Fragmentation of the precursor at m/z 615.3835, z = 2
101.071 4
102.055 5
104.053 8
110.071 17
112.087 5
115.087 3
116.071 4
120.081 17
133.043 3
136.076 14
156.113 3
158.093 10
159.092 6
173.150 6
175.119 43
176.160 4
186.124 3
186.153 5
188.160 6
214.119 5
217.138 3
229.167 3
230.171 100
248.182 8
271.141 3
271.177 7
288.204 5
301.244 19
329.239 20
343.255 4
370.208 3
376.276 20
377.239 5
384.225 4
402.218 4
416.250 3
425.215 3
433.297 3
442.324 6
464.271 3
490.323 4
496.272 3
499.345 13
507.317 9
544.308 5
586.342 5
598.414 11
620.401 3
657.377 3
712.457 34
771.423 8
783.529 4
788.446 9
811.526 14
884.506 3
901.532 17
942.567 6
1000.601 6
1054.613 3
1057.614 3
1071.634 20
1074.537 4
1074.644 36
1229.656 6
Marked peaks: y1 +R 175.119 | y2 +L 288.204 | y7 788.446 | y8 +L 901.532 | b1 +(tmt)-V 329.239 | b2 +L 442.324 | b3 +G 499.345 | b4 +V 598.414 | b5 +N 712.457 | b6 +V 811.526 | b7 +M 942.567 | y1-NH3 158.093 | y2-NH3 271.177 | y3-NH3 402.218 | y7-NH3 771.423 | y8-NH3 884.506 | a1 301.244 | a6 783.529 | int GVN 271.141 | int GVNV 370.208 | int LGVN 384.225 | imm M 104.053 | imm R-NH3 112.087 | tag ion 230.171
Possible identities:
1) (tmt)-VLGVNVMLR - 99%
Molecular formula: C52[13C]4H101N14[15N]O13S
Mass error: -0.3 ppm
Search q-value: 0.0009
Protein's organism: Homo sapiens
Precursor neutral mass: 1228.752 Da
Order taken from the database: none

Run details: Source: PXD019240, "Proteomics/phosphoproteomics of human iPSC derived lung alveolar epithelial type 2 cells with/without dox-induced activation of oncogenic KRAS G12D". In terms of species, the sample is from Homo sapiens. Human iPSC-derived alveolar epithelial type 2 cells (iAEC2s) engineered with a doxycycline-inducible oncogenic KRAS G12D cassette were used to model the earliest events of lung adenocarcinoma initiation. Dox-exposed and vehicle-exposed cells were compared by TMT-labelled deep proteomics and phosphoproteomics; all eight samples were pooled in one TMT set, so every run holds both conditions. Sample details: strain: iPSC line with NKX2-1 GFP and SFTPC tdTomato reporters; material: iPSC-derived alveolar epithelial type 2 cells; genotype: doxycycline-inducible KRAS G12D in AAVS1; extract: whole proteome; tmt mix: doxycycline vs vehicle. enzyme=trypsin. Instrument | Q Exactive HF-X. Fragment m/z values are singly charged equivalents where a charge could be assigned, and as recorded otherwise.